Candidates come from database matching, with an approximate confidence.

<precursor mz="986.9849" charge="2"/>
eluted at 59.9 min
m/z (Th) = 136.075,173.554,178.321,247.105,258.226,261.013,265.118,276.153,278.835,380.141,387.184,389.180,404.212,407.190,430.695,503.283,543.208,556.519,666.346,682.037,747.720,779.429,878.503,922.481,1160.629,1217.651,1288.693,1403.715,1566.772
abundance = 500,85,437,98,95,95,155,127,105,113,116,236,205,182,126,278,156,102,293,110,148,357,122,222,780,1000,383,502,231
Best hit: AAYTYDAGPNAVLYVQEK, near certain
Mods: none | Elemental formula: C90H133N21O29 | Precursor error: -1.3 ppm | Explained intensity: 78% | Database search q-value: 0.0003 | Measured neutral mass: 1971.955 Da | Residues the ladder does not order: A1-T4, P9-A11, E17-K18
Labelled peaks: [(136.075, "immonium Y"), (247.105, "int YT-H2O"), (265.118, "int YT"), (276.153, "y2"), (387.184, "y3-NH3"), (389.180, "b4-H2O"), (404.212, "y3"), (407.190, "b4"), (503.283, "y4"), (543.208, "int YTYD"), (666.346, "y5"), (779.429, "y6"), (878.503, "y7"), (1160.629, "y10"), (1217.651, "y11"), (1288.693, "y12"), (1403.715, "y13"), (1566.772, "y14")]

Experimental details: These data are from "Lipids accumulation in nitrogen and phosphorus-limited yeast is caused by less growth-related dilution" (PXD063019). Organisms in this study: Yarrowia lipolytica and Rhodotorula toruloides. Experimental condition: strain: IFO0880; material: cells; method: label-free data-dependent acquisition, Orbitrap Fusion Lumos. Cleavage enzyme: trypsin. The data were collected using HCD fragmentation.